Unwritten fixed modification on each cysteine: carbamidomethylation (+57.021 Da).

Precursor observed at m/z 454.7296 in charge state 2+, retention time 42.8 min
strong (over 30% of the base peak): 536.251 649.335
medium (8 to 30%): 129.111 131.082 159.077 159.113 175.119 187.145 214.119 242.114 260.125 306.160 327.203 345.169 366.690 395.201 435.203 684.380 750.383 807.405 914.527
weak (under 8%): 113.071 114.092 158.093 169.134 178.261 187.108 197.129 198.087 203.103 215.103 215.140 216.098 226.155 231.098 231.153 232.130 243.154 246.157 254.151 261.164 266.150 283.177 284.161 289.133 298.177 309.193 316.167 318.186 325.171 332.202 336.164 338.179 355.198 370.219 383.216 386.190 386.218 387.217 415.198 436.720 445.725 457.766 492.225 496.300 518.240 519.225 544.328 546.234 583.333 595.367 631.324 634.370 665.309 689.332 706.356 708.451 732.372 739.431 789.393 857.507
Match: TGTITEMR (firm)
PTMs: none; Calculated mass: 907.4433 Da; Precursor mass error: +1.5 ppm; Intensity explained: 67%; Cleavages seen: 7 of 7; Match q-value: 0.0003; Source protein: Thioredoxin reductase (trxBch, Q2K5Z4); Residues: 231-238; Species: Rhizobium etli; Measured neutral mass: 907.445 Da
Assignments:
131.08  a2
158.09  y1-NH3
159.08  b2
175.12  y1
187.15  TI-CO internal
197.13  TI-H2O internal
203.10  TE-CO internal
215.14  TI internal
231.10  TE internal
232.13  a3
242.11  b3-H2O
260.13  b3
289.13  y2-NH3
306.16  y2
316.17  y5-H2O++
325.17  y5++
355.20  b4-H2O
366.69  y6-H2O++
395.20  y7-H2O++
435.20  y3
445.73  p-H2O++
518.24  y4-H2O
519.23  y4-NH3
536.25  y4
631.32  y5-H2O
649.34  y5
732.37  y6-H2O
750.38  y6
789.39  y7-H2O
807.41  y7

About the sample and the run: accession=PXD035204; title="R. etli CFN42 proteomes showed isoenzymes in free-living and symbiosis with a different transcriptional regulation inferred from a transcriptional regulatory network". The sample analysed here came from Rhizobium etli CFN 42. Conditions of this sample: strain: CFN42; material: free-living cells; setting: free-living culture; time: 6 h growth; medium: minimal medium with ammonium chloride and succinate. Digested with trypsin. Fragmentation: HCD; instrument: LTQ.